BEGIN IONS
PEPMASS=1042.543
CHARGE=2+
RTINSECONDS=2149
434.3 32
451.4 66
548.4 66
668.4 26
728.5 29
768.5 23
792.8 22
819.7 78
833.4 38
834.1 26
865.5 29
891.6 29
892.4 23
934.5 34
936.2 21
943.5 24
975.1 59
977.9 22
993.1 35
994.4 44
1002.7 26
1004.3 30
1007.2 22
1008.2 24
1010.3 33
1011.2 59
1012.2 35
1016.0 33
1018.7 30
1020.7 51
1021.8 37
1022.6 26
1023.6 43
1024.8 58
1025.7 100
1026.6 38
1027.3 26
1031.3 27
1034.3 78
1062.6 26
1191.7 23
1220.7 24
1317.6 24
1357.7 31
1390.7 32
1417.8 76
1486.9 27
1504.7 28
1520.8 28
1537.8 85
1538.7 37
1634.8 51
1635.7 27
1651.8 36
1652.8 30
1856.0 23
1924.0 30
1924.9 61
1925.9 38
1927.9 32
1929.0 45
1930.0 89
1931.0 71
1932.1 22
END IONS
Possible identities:
1. (tmtpro)-EFSPEEGLYYNK(tmtpro), 0.90
Chemical formula: C84[13C]14H144N16[15N]4O29
Monoisotopic mass: 2083.0759 Da
Matched intensity: 12%
Bond coverage: 7 of 11
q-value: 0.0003
Protein: Erythroid differentiation-related factor 1 (EDRF1, Q3B7T1)
Organism: Homo sapiens
Precursor neutral mass: 2083.071 Da
Explained peaks:
- 434.3: b1
- 451.4: y1
- 668.4: b3
- 728.5: y3
- 891.6: y4
- 1004.3: y5
- 1023.6: b6
- 1062.6: b7-H2O
- 1486.9: y10-NH3

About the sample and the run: The sample derives from Homo sapiens. HEK293T cells were subjected to Torin1 treatment or withdrawal of single amino acids, and newly synthesized proteins were labelled with azidohomoalanine, enriched on streptavidin and quantified by TMTpro 16plex. Sample conditions: strain: HEK293T; material: cultured cells; extract: AHA-labelled newly synthesized proteins, streptavidin enrichment. Peptides were produced with trypsin as the protease. Acquired on Orbitrap Fusion Lumos with CID. The fragment scans are low resolution (about ±0.5 m/z).